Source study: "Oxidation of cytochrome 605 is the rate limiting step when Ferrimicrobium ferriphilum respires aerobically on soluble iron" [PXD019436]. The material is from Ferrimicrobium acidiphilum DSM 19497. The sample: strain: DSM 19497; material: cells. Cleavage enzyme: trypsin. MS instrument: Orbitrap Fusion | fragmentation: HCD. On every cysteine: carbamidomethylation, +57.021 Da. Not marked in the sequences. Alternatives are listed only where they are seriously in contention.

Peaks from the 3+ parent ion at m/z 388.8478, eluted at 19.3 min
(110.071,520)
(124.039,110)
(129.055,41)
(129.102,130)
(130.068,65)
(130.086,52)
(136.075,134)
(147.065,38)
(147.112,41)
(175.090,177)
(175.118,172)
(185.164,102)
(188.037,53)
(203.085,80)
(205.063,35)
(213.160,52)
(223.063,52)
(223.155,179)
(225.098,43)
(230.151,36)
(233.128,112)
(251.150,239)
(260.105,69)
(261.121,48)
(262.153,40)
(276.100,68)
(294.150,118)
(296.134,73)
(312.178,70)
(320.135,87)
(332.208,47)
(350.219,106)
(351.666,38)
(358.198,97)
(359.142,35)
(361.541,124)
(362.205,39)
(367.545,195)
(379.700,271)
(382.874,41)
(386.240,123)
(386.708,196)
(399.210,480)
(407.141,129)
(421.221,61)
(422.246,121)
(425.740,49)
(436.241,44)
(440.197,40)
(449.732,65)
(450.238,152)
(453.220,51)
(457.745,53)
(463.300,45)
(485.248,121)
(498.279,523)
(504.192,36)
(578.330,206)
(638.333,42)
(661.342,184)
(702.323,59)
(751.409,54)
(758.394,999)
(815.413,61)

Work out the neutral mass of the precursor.
With 1.00728 as the proton mass, (m/z − 1.00728) × 3 = 1163.522 Da.

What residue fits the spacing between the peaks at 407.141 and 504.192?
The gap amounts to 97.051; the matching residue is proline (P) at residue mass 97.053.

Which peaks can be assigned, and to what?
{"175.118": "y1 +R", "312.178": "y2 +H", "399.210": "y3 +S", "498.279": "y4 +V", "661.342": "y5 +Y", "758.394": "y6 +P", "379.700": "y6++", "453.220": "y7++ +M(ox)", "203.085": "b2 +MA", "260.105": "b3 +G", "407.141": "b4 +M(ox)", "504.192": "b5 +P", "421.221": "y7-CH4SO++", "440.197": "b5-CH4SO", "175.090": "a2", "205.063": "GM(ox) internal", "225.098": "SH internal", "233.128": "PY-CO internal", "261.121": "PY internal", "276.100": "AGM(ox) internal", "110.071": "imm. H", "136.075": "imm. Y"}

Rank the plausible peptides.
{"MAGM(ox)PYVSHR": "95%"}
Another precursor seems to contribute: HLVLDHGVM(ox)K/3 at m/z 388.88, with y1 147.112, b2 251.150, y2 294.150, b3 350.219, y4 450.238, b4 463.300, b5 578.330, y6 702.323, y7 815.413